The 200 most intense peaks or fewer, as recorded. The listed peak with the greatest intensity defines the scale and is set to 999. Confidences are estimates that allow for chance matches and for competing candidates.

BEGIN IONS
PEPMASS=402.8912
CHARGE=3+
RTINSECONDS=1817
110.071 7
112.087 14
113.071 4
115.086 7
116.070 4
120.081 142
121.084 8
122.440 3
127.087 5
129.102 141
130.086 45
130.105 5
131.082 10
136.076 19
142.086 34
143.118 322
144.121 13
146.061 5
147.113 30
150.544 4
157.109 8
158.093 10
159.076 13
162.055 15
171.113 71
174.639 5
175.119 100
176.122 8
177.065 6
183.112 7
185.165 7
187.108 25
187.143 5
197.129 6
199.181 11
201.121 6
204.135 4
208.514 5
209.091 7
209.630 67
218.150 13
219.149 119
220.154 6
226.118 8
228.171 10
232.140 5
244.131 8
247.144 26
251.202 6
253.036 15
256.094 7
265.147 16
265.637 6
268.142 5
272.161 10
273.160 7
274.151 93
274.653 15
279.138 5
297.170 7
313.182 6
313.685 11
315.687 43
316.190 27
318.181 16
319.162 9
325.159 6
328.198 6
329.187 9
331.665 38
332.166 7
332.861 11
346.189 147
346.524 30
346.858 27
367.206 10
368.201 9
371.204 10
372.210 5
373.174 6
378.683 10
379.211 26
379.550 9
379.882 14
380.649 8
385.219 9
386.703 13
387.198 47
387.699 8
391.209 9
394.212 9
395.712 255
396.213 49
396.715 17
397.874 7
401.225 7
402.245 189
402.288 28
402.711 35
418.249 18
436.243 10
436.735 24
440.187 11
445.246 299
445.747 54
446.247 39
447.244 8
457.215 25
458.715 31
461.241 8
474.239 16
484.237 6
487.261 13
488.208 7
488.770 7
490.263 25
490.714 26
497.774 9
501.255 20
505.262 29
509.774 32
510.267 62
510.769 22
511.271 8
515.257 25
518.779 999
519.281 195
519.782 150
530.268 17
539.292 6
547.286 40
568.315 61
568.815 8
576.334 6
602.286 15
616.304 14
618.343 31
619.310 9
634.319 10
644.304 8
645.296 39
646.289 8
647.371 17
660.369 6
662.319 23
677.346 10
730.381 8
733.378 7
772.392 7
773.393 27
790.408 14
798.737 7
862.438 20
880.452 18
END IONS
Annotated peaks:
175.12	y1
418.25	y3
209.63	y3^2
274.15	y4^2
662.32	y5
331.67	y5^2
395.71	y6^2
445.25	y7^2
518.78	y8^2
346.19	y8^3
568.32	y9^2
379.21	y9^3
171.11	b2
318.18	b3
660.37	b6
157.11	y1-H2O
158.09	y1-NH3
401.23	y3-NH3
530.27	y4-NH3
265.15	y4-H2O^2
265.64	y4-NH3^2
644.30	y5-H2O
645.30	y5-NH3
773.39	y6-NH3
387.20	y6-NH3^2
436.24	y7-H2O^2
436.74	y7-NH3^2
509.77	y8-H2O^2
510.27	y8-NH3^2
772.39	b7-NH3
143.12	a2
219.15	int VF-CO
228.17	int VK
244.13	int KD
247.14	int VF
373.17	int KDE
488.21	int DESR
490.26	int FVKD
112.09	R-NH3 immonium
120.08	F immonium
121.08	F immonium iso1
144.12	a2 iso1
176.12	y1 iso1
220.15	int VF-CO iso1
274.65	y4^2 iso1
332.17	y5^2 iso1
346.52	y8^3 iso1
346.86	y8^3 iso2
387.70	y6-NH3^2 iso1
396.21	y6^2 iso1
396.72	y6^2 iso2
445.75	y7^2 iso1
446.25	y7^2 iso2
510.77	y8-NH3^2 iso1
511.27	y8-NH3^2 iso2
519.28	y8^2 iso1
519.78	y8^2 iso2
568.82	y9^2 iso1
Proposed peptides:
  AVFVKDESRR, near certain
PTMs: none
Elemental formula: C52H87N17O16
Error: +0.1 ppm
Bonds covered: 8 of 9
Source protein: Putative diaminopropionate ammonia-lyase (CLOSTASPAR_05265, C0D7L8)
Protein positions: 84-93
Observed mass: 1205.652 Da
Order taken from the database: S8-R9

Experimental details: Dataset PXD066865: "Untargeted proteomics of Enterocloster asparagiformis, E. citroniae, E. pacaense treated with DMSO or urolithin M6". Recorded for this sample: material: cell lysate; treatment: vehicle (DMSO); time: 4 h. Digestion of the proteins employed trypsin. Instrument of acquisition: Orbitrap Fusion.